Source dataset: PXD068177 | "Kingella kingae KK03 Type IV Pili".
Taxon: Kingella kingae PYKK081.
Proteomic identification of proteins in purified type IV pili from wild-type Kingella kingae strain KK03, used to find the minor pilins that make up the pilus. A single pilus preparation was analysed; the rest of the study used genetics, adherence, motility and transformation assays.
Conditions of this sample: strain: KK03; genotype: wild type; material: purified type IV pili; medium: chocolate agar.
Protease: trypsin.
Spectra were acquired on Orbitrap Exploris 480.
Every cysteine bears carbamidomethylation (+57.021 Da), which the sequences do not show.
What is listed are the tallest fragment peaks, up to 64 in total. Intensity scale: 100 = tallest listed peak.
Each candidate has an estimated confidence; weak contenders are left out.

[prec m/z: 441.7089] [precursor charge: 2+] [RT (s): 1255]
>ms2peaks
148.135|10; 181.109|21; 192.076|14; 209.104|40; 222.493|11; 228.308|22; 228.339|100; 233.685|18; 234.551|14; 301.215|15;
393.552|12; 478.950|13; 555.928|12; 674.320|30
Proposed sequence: AHPEWDK (60%)
What each peak is: 181.109: a2 | 209.104: b2 | 674.320: y5